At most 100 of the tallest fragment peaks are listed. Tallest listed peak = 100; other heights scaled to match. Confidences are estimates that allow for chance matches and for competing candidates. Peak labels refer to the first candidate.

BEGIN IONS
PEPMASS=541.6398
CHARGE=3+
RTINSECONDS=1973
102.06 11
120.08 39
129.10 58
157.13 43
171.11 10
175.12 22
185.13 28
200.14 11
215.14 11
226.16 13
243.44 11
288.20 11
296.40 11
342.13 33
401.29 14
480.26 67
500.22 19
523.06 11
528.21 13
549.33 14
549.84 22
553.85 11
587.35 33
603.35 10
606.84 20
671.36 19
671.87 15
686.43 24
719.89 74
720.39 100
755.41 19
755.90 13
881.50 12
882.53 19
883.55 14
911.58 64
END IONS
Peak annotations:
720.39 y12++ M+1
719.89 y12++
480.26 y12+++
911.58 y8
157.13 a2
587.35 y5
342.13 int(PED)
185.13 b2
686.43 y6
175.12 y1
606.84 y10++
755.41 y13++
671.36 y11++
549.33 y9++
401.29 y3
528.21 int(PEDW)
226.16 int(PK)
288.20 y2
102.06 imm. E
171.11 int(VA)
Likeliest peptide: IAPEDWPKVADLIR - firm
PTMs: none; Formula: C75H119N19O21; Mass error: +9.1 ppm; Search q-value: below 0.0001; Neutral mass: 1621.898 Da; Order not shown by the fragments: P7-K8, A10-D11

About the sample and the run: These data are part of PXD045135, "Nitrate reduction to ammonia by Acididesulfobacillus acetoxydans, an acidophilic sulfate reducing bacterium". Species sampled: Acididesulfobacillus acetoxydans. Recorded for this sample: strain: DSM 29876; material: cells; medium: anoxic basal medium with glycerol and yeast extract; time: mid-exponential phase; treatment: nitrate as electron acceptor (20 mM nitrate). Enzyme used for proteolysis: trypsin. Instrument and fragmentation method: Orbitrap Exploris 480, HCD.